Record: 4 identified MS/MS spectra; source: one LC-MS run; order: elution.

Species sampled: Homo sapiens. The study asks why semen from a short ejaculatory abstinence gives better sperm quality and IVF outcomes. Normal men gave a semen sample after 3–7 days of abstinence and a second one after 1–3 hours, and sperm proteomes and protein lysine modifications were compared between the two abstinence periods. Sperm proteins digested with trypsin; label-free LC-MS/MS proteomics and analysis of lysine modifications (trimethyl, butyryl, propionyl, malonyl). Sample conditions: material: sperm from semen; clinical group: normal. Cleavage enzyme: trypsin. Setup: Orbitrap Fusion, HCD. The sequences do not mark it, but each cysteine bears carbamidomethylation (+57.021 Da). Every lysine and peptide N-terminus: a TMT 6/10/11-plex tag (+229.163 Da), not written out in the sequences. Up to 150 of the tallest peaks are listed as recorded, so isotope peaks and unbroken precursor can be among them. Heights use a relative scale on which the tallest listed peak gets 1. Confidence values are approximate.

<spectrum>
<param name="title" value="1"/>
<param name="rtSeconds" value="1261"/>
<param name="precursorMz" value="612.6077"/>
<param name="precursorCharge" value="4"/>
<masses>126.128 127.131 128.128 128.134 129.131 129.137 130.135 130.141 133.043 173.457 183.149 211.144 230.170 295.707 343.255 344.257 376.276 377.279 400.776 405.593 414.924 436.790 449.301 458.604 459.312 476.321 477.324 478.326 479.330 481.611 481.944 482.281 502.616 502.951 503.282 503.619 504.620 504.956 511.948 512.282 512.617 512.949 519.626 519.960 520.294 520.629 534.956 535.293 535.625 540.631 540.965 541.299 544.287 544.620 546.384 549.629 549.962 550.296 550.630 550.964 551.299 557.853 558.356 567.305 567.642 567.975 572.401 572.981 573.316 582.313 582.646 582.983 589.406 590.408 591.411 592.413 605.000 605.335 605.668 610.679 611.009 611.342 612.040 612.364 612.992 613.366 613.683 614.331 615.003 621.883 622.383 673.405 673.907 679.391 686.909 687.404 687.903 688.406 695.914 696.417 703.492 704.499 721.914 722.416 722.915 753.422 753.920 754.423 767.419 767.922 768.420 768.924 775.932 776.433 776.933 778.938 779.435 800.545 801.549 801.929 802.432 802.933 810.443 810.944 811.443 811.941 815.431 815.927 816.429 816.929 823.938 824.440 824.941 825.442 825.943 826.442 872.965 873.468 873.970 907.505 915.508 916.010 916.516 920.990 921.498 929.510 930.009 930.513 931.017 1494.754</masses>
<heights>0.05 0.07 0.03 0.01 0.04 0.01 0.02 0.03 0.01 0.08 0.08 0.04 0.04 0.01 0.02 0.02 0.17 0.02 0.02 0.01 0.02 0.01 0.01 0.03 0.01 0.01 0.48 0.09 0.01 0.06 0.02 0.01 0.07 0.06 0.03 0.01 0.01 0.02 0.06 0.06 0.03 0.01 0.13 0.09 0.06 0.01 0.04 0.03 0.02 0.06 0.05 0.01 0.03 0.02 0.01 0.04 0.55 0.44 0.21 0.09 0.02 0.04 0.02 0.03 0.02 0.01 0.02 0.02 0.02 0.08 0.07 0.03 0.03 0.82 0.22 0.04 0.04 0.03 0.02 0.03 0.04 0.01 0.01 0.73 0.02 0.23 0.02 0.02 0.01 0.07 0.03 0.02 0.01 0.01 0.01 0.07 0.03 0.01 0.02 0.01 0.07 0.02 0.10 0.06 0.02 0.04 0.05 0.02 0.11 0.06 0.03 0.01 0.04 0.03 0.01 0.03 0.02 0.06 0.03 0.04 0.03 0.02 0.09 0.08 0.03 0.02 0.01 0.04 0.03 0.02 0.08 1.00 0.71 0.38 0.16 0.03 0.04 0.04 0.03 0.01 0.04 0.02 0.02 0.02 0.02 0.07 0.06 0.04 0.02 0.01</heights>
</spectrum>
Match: RKELEQMCNPIITK
Estimated confidence: very strong, 99%
PTMs: only the fixed ones | Precursor error: +0.3 ppm | From protein: Heat shock 70 kDa protein 1-like (HSPA1L, P34931)
Assigned peaks:
  126.128 reporter ion
  127.131 reporter ion
  128.128 reporter ion
  128.134 reporter ion
  129.131 reporter ion
  129.137 reporter ion
  130.135 reporter ion
  130.141 reporter ion
  133.043 C(cam) immonium
  183.149 PI-CO internal
  211.144 PI internal
  230.170 tag ion
  295.707 y3++
  376.276 y1
  377.279 y1 13C
  400.776 y5++
  414.924 b6+++
  436.790 b3++
  458.604 b7+++
  459.312 y2-H2O
  477.324 y2
  478.326 y2 13C
  479.330 y2 13C2
  511.948 b8+++
  512.282 b8+++ 13C
  512.617 b8+++ 13C2
  512.949 b8+++ 13C3
  549.962 b9+++
  550.296 b9+++ 13C
  550.630 b9+++ 13C2
  550.964 b9+++ 13C3
  557.853 b5++
  558.356 b5++ 13C
  572.401 y3-H2O
  582.313 b10+++
  582.646 b10+++ 13C
  582.983 b10+++ 13C2
  590.408 y3
  591.411 y3 13C
  592.413 y3 13C2
  621.883 b6++
  622.383 b6++ 13C
  687.404 b7++
  687.903 b7++ 13C
  688.406 b7++ 13C2
  703.492 y4
  704.499 y4 13C
  767.419 b8++
  767.922 b8++ 13C
  768.420 b8++ 13C2
  768.924 b8++ 13C3
  800.545 y5
  801.549 y5 13C
  815.431 b9-H2O++
  815.927 b9-NH3++
  816.429 b9-NH3++ 13C
  816.929 b9-NH3++ 13C2
  824.440 b9++
  824.941 b9++ 13C
  825.442 b9++ 13C2
  825.943 b9++ 13C3
  872.965 b10++
  873.468 b10++ 13C
  873.970 b10++ 13C2
  920.990 b11-NH3++
  921.498 b11-NH3++ 13C
  929.510 b11++
  930.009 b11++ 13C
  930.513 b11++ 13C2
  931.017 b11++ 13C3

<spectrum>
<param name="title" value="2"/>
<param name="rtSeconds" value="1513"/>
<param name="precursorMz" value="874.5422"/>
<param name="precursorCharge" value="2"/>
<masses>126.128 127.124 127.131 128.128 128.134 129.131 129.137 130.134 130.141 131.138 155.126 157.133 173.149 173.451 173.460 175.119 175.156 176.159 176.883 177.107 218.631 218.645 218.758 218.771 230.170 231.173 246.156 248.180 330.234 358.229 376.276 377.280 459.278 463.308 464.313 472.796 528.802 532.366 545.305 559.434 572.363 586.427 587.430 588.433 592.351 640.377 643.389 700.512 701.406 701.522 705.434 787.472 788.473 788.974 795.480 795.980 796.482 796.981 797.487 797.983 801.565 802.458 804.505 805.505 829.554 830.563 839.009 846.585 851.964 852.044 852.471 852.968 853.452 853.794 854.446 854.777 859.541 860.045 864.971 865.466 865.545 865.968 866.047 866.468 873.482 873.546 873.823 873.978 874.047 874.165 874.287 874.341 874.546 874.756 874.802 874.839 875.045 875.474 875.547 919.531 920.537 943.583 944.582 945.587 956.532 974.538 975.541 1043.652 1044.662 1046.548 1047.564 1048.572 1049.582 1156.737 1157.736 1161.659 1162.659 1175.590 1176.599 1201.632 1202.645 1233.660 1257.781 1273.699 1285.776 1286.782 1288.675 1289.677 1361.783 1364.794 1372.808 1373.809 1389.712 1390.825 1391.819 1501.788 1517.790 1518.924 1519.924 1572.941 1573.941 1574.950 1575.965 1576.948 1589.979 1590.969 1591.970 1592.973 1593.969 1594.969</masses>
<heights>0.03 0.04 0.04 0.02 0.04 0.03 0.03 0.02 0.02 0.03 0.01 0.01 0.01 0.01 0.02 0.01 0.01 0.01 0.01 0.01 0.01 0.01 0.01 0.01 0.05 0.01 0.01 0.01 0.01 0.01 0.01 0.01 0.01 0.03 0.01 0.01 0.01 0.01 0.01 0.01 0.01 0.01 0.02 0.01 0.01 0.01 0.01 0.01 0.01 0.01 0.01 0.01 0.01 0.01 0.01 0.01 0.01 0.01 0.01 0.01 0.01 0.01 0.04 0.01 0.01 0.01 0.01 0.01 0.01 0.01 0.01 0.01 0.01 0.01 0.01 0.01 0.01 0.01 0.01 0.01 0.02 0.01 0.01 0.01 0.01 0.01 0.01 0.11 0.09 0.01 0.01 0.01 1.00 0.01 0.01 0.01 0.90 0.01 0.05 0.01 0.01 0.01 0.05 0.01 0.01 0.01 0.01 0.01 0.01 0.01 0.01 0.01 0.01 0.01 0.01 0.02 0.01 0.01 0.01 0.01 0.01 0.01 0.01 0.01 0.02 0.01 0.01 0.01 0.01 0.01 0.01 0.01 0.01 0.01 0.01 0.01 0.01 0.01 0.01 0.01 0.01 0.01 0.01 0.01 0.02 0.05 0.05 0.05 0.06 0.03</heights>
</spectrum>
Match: KLEDVLESK
Estimated confidence: very strong, 99%
PTMs: only the fixed ones | Precursor error: -0.1 ppm | From protein: Dynein regulatory complex subunit 4 (GAS8, O95995)
Assigned peaks:
  126.128 reporter ion
  127.124 reporter ion
  127.131 reporter ion
  128.128 reporter ion
  128.134 reporter ion
  129.131 reporter ion
  129.137 reporter ion
  130.134 reporter ion
  130.141 reporter ion
  131.138 reporter ion
  230.170 tag ion
  231.173 tag ion 13C
  376.276 y1
  377.280 y1 13C
  463.308 y2
  464.313 y2 13C
  472.796 b4++
  559.434 a1
  587.430 b1
  588.433 b1 13C
  592.351 y3
  643.389 b7++
  700.512 b2
  705.434 y4
  787.472 y5-NH3
  801.565 a3
  804.505 y5
  805.505 y5 13C
  829.554 b3
  830.563 b3 13C
  865.545 precursor-H2O++
  866.047 precursor-H2O++ 13C
  874.546 precursor++
  919.531 y6
  920.537 y6 13C
  944.582 b4
  945.587 b4 13C
  1043.652 b5
  1044.662 b5 13C
  1048.572 y7
  1049.582 y7 13C
  1156.737 b6
  1157.736 b6 13C
  1161.659 y8
  1162.659 y8 13C
  1257.781 a7
  1285.776 b7
  1286.782 b7 13C
  1372.808 b8
  1373.809 b8 13C

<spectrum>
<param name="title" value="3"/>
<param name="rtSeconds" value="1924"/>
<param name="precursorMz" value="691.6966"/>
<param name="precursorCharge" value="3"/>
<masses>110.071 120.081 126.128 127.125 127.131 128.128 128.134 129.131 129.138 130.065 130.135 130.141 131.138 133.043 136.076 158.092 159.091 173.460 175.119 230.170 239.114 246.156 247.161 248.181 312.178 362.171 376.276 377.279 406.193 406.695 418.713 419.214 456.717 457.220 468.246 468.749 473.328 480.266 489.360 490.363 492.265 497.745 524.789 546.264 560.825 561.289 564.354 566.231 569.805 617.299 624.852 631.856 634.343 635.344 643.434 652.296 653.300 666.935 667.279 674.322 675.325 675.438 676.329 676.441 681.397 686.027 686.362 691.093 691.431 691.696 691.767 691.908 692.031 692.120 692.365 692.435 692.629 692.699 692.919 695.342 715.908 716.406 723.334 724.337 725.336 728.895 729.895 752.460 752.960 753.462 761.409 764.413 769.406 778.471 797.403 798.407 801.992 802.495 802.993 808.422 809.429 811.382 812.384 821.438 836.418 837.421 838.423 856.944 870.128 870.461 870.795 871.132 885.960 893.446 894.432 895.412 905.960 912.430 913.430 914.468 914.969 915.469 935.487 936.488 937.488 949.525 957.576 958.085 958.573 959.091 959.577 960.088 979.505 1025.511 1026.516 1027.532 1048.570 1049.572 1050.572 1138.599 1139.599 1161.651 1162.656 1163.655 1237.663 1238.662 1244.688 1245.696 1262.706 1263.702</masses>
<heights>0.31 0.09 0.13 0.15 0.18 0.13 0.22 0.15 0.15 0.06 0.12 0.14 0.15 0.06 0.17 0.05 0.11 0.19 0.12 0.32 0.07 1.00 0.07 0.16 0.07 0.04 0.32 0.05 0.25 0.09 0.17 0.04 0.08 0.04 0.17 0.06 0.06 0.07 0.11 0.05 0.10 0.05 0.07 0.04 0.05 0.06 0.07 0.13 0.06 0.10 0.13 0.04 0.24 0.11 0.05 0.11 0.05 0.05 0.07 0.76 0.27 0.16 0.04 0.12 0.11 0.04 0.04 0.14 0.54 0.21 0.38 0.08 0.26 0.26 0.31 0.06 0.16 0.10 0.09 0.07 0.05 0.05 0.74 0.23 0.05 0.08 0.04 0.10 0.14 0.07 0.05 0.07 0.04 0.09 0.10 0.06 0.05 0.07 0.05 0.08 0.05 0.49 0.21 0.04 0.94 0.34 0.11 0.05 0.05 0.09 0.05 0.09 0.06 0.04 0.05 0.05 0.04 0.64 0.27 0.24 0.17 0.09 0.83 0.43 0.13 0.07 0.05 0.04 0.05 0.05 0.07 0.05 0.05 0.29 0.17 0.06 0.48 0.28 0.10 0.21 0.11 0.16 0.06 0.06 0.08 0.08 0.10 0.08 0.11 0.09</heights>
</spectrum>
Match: FDCAIVLLTHGANADAR
Estimated confidence: very strong, 99%
PTMs: only the fixed ones | Precursor error: +0.2 ppm | From protein: 85/88 kDa calcium-independent phospholipase A2 (PLA2G6, O60733)
Assigned peaks:
  110.071 H immonium
  120.081 F immonium
  126.128 reporter ion
  127.125 reporter ion
  127.131 reporter ion
  128.128 reporter ion
  128.134 reporter ion
  129.131 reporter ion
  129.138 reporter ion
  130.135 reporter ion
  130.141 reporter ion
  131.138 reporter ion
  133.043 C(cam) immonium
  158.092 y1-NH3
  175.119 y1
  230.170 tag ion
  239.114 TH internal
  246.156 y2
  247.161 y2 13C
  406.193 y8++
  406.695 y8++ 13C
  456.717 y9++
  457.220 y9++ 13C
  492.265 b2
  546.264 y5
  561.289 y11-NH3++
  569.805 y11++
  617.299 y6
  652.296 b3
  653.300 b3 13C
  674.322 y7
  675.325 y7 13C
  676.329 y7 13C2
  686.027 precursor-NH3+++
  686.362 precursor-NH3+++ 13C
  691.696 precursor+++
  692.031 precursor+++ 13C
  692.365 precursor+++ 13C2
  692.699 precursor+++ 13C3
  695.342 a4
  723.334 b4
  724.337 b4 13C
  725.336 b4 13C2
  728.895 b11++
  764.413 b12++
  808.422 a5
  809.429 a5 13C
  811.382 y8
  812.384 y8 13C
  821.438 b13++
  836.418 b5
  837.421 b5 13C
  838.423 b5 13C2
  905.960 b15-NH3++
  912.430 y9
  913.430 y9 13C
  914.468 b15++
  914.969 b15++ 13C
  915.469 b15++ 13C2
  935.487 b6
  936.488 b6 13C
  937.488 b6 13C2
  1025.511 y10
  1026.516 y10 13C
  1048.570 b7
  1049.572 b7 13C
  1050.572 b7 13C2
  1138.599 y11
  1139.599 y11 13C
  1161.651 b8
  1162.656 b8 13C
  1163.655 b8 13C2
  1237.663 y12
  1238.662 y12 13C
  1244.688 b9-H2O
  1245.696 b9-H2O 13C
  1262.706 b9
  1263.702 b9 13C

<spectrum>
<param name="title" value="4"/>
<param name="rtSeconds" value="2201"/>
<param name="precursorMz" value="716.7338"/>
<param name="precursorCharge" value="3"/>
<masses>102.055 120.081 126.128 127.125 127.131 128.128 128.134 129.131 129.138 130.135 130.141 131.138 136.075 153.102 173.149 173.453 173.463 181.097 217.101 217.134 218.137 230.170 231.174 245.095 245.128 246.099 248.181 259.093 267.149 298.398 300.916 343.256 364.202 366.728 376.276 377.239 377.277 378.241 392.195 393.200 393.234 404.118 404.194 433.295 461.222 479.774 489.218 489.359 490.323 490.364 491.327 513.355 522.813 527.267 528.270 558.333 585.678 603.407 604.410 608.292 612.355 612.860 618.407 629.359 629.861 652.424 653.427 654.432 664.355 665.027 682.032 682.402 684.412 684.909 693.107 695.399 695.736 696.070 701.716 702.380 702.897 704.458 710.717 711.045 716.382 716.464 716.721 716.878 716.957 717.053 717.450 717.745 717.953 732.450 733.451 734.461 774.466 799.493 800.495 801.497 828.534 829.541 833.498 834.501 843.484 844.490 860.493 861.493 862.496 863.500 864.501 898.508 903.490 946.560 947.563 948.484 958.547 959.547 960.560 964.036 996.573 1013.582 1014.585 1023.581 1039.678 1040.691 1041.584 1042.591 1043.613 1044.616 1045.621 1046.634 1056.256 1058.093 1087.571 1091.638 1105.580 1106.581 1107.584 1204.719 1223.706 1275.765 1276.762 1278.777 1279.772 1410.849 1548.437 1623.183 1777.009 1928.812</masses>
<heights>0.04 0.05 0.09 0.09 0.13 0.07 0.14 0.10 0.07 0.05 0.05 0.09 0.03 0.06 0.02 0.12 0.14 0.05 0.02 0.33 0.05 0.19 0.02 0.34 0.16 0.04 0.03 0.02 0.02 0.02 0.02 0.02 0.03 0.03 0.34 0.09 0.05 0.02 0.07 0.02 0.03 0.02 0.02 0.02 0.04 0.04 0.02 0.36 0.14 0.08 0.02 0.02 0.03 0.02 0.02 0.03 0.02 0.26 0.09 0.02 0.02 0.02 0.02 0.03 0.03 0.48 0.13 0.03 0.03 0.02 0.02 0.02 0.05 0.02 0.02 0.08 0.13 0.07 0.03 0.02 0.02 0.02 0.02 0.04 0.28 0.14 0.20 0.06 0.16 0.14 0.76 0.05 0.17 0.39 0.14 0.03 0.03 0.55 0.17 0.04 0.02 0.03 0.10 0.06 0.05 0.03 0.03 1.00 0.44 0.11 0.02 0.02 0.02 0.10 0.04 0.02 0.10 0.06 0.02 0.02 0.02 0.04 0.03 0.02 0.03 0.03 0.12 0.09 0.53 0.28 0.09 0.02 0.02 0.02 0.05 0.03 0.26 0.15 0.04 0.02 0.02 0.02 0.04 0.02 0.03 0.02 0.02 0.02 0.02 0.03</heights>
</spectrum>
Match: FLLEEPM(+15.99)PFFYLK
Estimated confidence: very strong, 99%
PTMs: oxidation on M7 | Precursor error: +0.6 ppm | From protein: Lymphocyte antigen 6K (LY6K, Q17RY6)
Assigned peaks:
  102.055 E immonium
  120.081 F immonium
  126.128 reporter ion
  127.125 reporter ion
  127.131 reporter ion
  128.128 reporter ion
  128.134 reporter ion
  129.131 reporter ion
  129.138 reporter ion
  130.135 reporter ion
  130.141 reporter ion
  131.138 reporter ion
  136.075 Y immonium
  217.101 PM(+15.99)-CO internal
  217.134 PF-CO internal
  218.137 PF-CO internal 13C
  230.170 tag ion
  231.174 tag ion 13C
  245.095 PM(+15.99) internal
  245.128 PF internal
  246.099 PM(+15.99) internal 13C
  259.093 EE internal
  376.276 y1
  377.239 b1
  377.277 y1 13C
  378.241 b1 13C
  392.195 PFF internal
  393.200 PFF internal 13C
  489.218 PM(+15.99)PF internal
  489.359 y2
  490.323 b2
  490.364 y2 13C
  491.327 b2 13C
  603.407 b3
  604.410 b3 13C
  652.424 y3
  653.427 y3 13C
  654.432 y3 13C2
  695.399 precursor-CH4SO+++
  695.736 precursor-CH4SO+++ 13C
  696.070 precursor-CH4SO+++ 13C2
  704.458 a4
  732.450 b4
  733.451 b4 13C
  799.493 y4
  800.495 y4 13C
  801.497 y4 13C2
  833.498 a5
  834.501 a5 13C
  843.484 b5-H2O
  844.490 b5-H2O 13C
  861.493 b5
  862.496 b5 13C
  863.500 b5 13C2
  864.501 b5 13C3
  946.560 y5
  947.563 y5 13C
  958.547 b6
  959.547 b6 13C
  1041.584 b7-CH4SO
  1042.591 b7-CH4SO 13C
  1043.613 y6
  1044.616 y6 13C
  1045.621 y6 13C2
  1087.571 b7-H2O
  1105.580 b7
  1106.581 b7 13C
  1107.584 b7 13C2
  1223.706 y8-CH4SO